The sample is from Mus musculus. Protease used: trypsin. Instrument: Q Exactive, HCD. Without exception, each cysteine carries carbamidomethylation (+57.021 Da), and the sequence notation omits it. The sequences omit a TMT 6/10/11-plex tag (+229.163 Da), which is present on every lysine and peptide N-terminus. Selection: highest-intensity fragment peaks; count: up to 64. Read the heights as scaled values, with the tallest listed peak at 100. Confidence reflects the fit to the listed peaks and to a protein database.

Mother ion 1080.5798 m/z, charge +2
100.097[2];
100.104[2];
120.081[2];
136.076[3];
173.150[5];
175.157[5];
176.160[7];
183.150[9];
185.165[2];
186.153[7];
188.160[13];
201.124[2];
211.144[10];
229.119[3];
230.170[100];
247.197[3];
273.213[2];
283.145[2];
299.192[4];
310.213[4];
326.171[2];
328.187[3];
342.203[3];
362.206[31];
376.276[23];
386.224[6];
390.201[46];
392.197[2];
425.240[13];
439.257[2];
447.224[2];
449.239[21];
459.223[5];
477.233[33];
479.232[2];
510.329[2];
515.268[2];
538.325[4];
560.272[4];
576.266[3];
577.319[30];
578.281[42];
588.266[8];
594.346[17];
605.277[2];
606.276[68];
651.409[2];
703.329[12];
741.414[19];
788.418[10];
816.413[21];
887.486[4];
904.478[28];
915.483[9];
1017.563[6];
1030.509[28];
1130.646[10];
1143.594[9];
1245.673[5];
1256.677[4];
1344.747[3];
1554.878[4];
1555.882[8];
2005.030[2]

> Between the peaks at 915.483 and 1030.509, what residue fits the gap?
The interval measures 115.026 and matches aspartate (D), residue mass 115.027.

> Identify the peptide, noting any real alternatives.
CSEPLVDLIYFW(diox)K [90%]

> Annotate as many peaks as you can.
376.276 y1
594.346 y2
741.414 y3
904.478 y4
1017.563 y5
1130.646 y6
1245.673 y7
1344.747 y8
1554.878 y10
390.201 b1
477.233 b2
606.276 b3
703.329 b4
816.413 b5
915.483 b6
1030.509 b7
1143.594 b8
1256.677 b9
577.319 y2-NH3
459.223 b2-H2O
588.266 b3-H2O
362.206 a1
449.239 a2
578.281 a3
788.418 a5
887.486 a6
183.150 internal PL-CO
201.124 internal DL-CO
211.144 internal PL
229.119 internal DL
310.213 internal PLV
328.187 internal LVD
342.203 internal DLI
425.240 internal PLVD
439.257 internal EPLV
538.325 internal PLVDL
651.409 internal PLVDLI
120.081 immonium F
136.076 immonium Y
230.170 intact tag

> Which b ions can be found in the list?
b1, b2, b3, b4, b5, b6, b7, b8 and b9.

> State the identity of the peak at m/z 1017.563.
mz=1017.563; ion=y5; description=the last 5 residues (IYFWK), charge 1+

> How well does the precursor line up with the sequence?
A theoretical m/z of 1080.5762 puts the error at +3.3 ppm.